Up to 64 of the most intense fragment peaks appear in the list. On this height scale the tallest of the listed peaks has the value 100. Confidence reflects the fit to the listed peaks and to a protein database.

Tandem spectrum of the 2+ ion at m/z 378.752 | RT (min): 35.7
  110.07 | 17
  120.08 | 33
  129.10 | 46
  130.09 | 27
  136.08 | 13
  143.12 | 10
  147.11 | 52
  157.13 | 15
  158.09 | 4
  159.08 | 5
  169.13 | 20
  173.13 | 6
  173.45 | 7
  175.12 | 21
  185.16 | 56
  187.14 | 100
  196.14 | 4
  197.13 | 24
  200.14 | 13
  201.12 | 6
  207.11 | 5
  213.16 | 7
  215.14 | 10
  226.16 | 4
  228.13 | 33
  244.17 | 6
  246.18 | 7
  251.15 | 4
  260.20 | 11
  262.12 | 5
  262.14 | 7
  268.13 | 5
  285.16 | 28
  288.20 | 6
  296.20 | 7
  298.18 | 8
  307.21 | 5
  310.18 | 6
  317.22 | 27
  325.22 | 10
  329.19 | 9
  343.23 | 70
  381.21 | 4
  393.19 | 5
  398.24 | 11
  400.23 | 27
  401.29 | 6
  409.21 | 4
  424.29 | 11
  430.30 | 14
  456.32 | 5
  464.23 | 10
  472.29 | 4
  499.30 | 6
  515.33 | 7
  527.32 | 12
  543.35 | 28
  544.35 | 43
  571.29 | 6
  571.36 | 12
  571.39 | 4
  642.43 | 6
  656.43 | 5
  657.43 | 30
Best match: VINIGIK, confident, 99%
PTMs: none; Monoisotopic mass: 755.4905 Da; Intensity explained: 36%; Cleavages seen: 6 of 6; Protein match: Methionine synthase (SMUL_2129, A0AA86APA2); Location: 744-750; Taxon: Sulfurospirillum multivorans
Peak identities:
  110.07 | 17 "none"
  120.08 | 33 "none"
  129.10 | 46 "y1-18"
  130.09 | 27 "y1-17"
  136.08 | 13 "none"
  143.12 | 10 "none"
  147.11 | 52 "y1"
  157.13 | 15 "none"
  158.09 | 4 "none"
  159.08 | 5 "none"
  169.13 | 20 "none"
  173.13 | 6 "none"
  173.45 | 7 "none"
  175.12 | 21 "none"
  185.16 | 56 "a2"
  187.14 | 100 "none"
  196.14 | 4 "none"
  197.13 | 24 "none"
  200.14 | 13 "none"
  201.12 | 6 "none"
  207.11 | 5 "none"
  213.16 | 7 "b2"
  215.14 | 10 "none"
  226.16 | 4 "none"
  228.13 | 33 "none"
  244.17 | 6 "none"
  246.18 | 7 "none"
  251.15 | 4 "none"
  260.20 | 11 "y2"
  262.12 | 5 "none"
  262.14 | 7 "none"
  268.13 | 5 "none"
  285.16 | 28 "NIG internal"
  288.20 | 6 "none"
  296.20 | 7 "none"
  298.18 | 8 "none"
  307.21 | 5 "none"
  310.18 | 6 "b3-17"
  317.22 | 27 "y3"
  325.22 | 10 "none"
  329.19 | 9 "none"
  343.23 | 70 "none"
  381.21 | 4 "none"
  393.19 | 5 "none"
  398.24 | 11 "INIG internal"
  400.23 | 27 "none"
  401.29 | 6 "none"
  409.21 | 4 "none"
  424.29 | 11 "none"
  430.30 | 14 "y4"
  456.32 | 5 "none"
  464.23 | 10 "none"
  472.29 | 4 "none"
  499.30 | 6 "none"
  515.33 | 7 "none"
  527.32 | 12 "y5-17"
  543.35 | 28 "none"
  544.35 | 43 "y5"
  571.29 | 6 "none"
  571.36 | 12 "none"
  571.39 | 4 "none"
  642.43 | 6 "none"
  656.43 | 5 "none"
  657.43 | 30 "y6"
Probably co-isolated: TLSLPVK [z=2] - b2 215.14, y2 246.18, y3 343.23, y4 456.32, y5 543.35, y6 656.43

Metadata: The study covers Sulfurospirillum multivorans and Sulfurospirillum cavolei NBRC 109482. Protein cleavage by trypsin. Spectra from Orbitrap Fusion, fragmentation method HCD.